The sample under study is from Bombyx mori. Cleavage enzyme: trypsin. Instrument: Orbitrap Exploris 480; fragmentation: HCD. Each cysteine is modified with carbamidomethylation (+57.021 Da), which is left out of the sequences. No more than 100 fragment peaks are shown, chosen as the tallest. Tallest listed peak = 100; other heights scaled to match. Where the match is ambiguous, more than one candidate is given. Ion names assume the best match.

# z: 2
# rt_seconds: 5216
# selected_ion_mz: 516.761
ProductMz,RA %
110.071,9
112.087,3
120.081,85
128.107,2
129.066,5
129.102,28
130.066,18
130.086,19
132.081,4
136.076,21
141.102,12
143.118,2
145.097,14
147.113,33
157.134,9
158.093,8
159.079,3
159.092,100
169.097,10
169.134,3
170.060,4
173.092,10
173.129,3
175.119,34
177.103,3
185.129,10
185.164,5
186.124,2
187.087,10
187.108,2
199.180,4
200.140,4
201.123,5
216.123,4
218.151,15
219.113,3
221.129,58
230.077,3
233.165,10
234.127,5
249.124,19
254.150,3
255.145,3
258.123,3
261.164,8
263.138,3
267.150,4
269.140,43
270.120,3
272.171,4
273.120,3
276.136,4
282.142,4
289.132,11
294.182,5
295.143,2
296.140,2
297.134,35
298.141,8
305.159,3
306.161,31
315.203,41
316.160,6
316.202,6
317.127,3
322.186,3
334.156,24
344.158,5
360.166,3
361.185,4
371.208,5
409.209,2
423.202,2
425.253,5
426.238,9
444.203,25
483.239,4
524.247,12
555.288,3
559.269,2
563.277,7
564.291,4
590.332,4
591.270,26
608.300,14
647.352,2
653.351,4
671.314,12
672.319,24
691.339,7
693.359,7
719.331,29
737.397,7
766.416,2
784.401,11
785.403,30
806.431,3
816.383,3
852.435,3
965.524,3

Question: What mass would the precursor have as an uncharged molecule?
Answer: 1031.507 Da = 2 × (m/z − 1.00728).

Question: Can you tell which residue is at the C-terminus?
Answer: R (arginine).

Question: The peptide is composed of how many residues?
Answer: Peptide length = 8 residues.

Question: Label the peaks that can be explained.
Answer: 175.119 (y1 +R), 361.185 (y3 +AD), 524.247 (y4 +Y), 671.314 (y5 +F), 784.401 (y6 +L), 249.124 (b2 +TF), 158.093 (y1-NH3), 273.120 (y2-NH3), 344.158 (y3-NH3), 221.129 (a2), 112.087 (immonium R-NH3), 120.081 (immonium F), 136.076 (immonium Y)

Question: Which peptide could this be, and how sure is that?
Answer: TFLFYADR
Assignment confidence: near certain

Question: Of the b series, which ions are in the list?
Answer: b2.